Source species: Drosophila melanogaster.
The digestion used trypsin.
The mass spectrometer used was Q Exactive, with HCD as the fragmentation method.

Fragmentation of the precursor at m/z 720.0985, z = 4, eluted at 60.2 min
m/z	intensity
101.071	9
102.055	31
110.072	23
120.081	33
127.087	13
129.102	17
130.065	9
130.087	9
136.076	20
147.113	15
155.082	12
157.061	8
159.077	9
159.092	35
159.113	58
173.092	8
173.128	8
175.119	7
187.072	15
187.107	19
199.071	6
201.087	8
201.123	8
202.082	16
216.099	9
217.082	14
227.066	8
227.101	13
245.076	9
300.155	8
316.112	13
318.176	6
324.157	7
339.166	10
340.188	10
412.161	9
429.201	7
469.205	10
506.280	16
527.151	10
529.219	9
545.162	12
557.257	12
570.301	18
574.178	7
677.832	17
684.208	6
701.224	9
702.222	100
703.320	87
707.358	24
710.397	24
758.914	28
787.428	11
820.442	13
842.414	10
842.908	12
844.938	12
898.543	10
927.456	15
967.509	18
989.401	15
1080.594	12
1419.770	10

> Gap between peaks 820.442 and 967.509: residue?
Gap of 147.067 observed, consistent with residue mass 147.068 for phenylalanine (F).

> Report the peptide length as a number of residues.
27 amino acid residues.

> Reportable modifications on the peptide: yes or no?
Negative.

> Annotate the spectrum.
* 147.11 = y1
* 570.30 = y6
* 707.36 = y7
* 820.44 = y8
* 967.51 = y9
* 1080.59 = y10
* 1419.77 = y13
* 710.40 = y13 2+
* 758.91 = y14 2+
* 506.28 = y14 3+
* 787.43 = y15 2+
* 844.94 = y16 2+
* 300.16 = b3
* 429.20 = b4
* 557.26 = b5
* 989.40 = b9
* 129.10 = y1-H2O
* 130.09 = y1-NH3
* 201.12 = y2-NH3
* 316.11 = int GEE
* 324.16 = int PPE
* 340.19 = int PEL
* 101.07 = Q immonium
* 102.06 = E immonium
* 110.07 = H immonium
* 120.08 = F immonium

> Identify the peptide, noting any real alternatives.
1. IGEEQSTEDAEDGPPELLFIHGGHTAK | strong